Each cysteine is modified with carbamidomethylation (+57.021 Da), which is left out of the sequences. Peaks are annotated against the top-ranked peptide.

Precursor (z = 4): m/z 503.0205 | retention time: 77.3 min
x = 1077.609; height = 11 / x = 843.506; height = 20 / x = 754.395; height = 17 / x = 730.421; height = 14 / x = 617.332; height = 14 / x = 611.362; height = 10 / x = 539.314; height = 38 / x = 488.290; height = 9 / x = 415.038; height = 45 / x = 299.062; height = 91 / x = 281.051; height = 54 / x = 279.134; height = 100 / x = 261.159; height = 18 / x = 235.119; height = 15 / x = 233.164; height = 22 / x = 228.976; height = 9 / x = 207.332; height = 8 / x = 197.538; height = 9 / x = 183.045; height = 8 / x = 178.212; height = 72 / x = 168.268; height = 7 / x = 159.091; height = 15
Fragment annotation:
| m/z | ion |
|---|---|
| 617.332 | y4 |
| 730.421 | y5 +L |
| 843.506 | y6 +I |
| 1077.609 | y8 +PH |
| 539.314 | y8++ |
| 261.159 | b2 +FL |
| 233.164 | a2 |
| 159.091 | Imm-W |
Top candidate: FLLEWGADPHILAK(gg)ER
Confidence: 0.90
Calculated mass: 2008.0530 Da
Precursor error: -0.1 ppm
Explained intensity: 25%
Cleavages seen: 5 of 15
Protein's organism: Homo sapiens
Measured neutral mass: 2008.053 Da

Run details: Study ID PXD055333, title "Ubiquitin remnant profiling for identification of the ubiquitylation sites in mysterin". The sample was obtained from Homo sapiens. Sample details: strain: HEK293T; material: cells; genotype: mysterin RZ finger mutant (H4509A) overexpression; extract: K-ε-GG ubiquitin remnant peptide enrichment. Protease: trypsin. Setup: Orbitrap Fusion Lumos, HCD.